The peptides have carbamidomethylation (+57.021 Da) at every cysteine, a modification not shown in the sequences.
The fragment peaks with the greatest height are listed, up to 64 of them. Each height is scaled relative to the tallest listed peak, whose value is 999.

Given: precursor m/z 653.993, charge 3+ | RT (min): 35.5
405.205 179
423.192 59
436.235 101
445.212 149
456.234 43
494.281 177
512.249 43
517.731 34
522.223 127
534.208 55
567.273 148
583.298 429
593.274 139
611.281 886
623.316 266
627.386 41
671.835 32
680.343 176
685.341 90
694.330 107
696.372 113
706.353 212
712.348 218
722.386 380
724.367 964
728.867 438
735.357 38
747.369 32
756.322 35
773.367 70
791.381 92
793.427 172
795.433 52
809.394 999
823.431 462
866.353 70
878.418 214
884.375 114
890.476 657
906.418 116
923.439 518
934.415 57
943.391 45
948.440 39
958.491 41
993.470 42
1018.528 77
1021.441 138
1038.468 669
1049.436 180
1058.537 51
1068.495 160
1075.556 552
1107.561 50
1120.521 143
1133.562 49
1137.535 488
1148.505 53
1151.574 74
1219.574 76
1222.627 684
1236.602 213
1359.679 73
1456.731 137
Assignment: HSESVAIVVDNPEFFNR, probability 0.80; or HSESVALVVDNPEFFNR, probability 0.20
These differ only by I and L, which have the same mass.
Measured neutral mass: 1958.957 Da
Peak labels for the first candidate:
405.205 → y6 2+
436.235 → y3
522.223 → b5-H2O
583.298 → y4
593.274 → b6-H2O
611.281 → b6
680.343 → b13-H2O 2+
694.330 → y5-H2O
696.372 → a7
706.353 → b7-H2O
712.348 → y5
724.367 → b7
791.381 → y6-H2O
809.394 → y6
823.431 → b8
906.418 → y7-NH3
923.439 → y7
1021.441 → y8-NH3
1038.468 → y8
1120.521 → y9-NH3
1133.562 → b11-H2O
1137.535 → y9
1151.574 → b11
1219.574 → y10-NH3
1236.602 → y10
1359.679 → b13-H2O

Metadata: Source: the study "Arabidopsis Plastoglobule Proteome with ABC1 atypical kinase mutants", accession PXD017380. organism=Arabidopsis thaliana. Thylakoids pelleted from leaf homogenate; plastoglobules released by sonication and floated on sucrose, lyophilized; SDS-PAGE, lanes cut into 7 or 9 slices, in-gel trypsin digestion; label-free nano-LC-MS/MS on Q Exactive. The sample: strain: Col-0; time: 2.5 weeks growth; medium: soil, 16 hour photoperiod. Proteins were subjected to digestion with trypsin. Which instrument? Q Exactive.